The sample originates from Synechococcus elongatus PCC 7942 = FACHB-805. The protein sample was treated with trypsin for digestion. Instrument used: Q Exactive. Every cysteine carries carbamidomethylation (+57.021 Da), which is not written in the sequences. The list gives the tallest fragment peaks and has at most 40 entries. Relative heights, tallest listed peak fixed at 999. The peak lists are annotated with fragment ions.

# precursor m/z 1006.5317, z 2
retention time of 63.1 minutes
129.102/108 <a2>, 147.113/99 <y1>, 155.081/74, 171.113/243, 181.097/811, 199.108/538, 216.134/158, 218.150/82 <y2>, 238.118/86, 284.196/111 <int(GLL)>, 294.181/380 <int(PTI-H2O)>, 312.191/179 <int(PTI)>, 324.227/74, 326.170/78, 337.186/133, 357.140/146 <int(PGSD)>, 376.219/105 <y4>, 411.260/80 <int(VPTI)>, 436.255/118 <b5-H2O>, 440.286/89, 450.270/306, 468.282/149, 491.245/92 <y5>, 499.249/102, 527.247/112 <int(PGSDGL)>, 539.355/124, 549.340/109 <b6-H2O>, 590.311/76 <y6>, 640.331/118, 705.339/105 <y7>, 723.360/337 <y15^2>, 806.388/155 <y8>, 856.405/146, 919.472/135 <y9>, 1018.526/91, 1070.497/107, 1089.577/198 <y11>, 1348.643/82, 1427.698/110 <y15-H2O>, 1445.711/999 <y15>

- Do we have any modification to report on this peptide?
  No, none.

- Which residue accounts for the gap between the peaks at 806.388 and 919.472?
  A difference of 113.084 is observed; it matches leucine or isoleucine (L/I), residue mass 113.084.

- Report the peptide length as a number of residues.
  Residue count: 21.

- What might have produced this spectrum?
  VGVPTIPGSDGLLTDVDSAAK
Conf.: 0.99

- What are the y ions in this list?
  y1, y2, y4, y5, y6, y7, y8, y9, y11 and y15.